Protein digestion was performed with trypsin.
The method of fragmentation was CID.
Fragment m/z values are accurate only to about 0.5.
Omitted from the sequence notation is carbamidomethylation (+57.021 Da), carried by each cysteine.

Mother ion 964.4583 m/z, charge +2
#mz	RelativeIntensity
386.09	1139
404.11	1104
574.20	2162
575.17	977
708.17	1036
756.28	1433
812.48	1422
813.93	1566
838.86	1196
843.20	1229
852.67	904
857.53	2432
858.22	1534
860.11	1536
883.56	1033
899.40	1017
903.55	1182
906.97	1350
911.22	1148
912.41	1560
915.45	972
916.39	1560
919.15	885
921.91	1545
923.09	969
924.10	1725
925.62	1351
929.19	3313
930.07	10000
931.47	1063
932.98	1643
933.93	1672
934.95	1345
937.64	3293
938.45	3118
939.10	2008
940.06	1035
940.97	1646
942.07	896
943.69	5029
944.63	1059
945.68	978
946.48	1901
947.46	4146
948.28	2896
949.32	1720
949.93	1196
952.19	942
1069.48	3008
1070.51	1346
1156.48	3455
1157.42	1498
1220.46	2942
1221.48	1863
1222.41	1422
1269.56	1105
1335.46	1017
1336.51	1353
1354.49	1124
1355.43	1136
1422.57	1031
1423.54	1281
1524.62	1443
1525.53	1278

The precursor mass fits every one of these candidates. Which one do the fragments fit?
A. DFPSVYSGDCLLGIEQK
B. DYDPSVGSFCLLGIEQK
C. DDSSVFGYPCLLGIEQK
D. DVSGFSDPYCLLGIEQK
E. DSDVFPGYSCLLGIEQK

Choose D, DVSGFSDPYCLLGIEQK. How many b and y ions does each candidate match? 5 for A, 5 for B, 7 for C, 11 for D and 6 for E.

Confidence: 99%
Explained peaks:
- y3, 404.11
- y5, 574.20
- y10, 1220.46
- y12, 1422.57
- y14++, 813.93
- y15++, 857.53
- y16++, 906.97
- b7, 708.17
- b12, 1354.49
- b14, 1524.62
- b12-H2O, 1336.51
- y10 M+1, 1221.48
- b12 M+1, 1355.43
- b14 M+1, 1525.53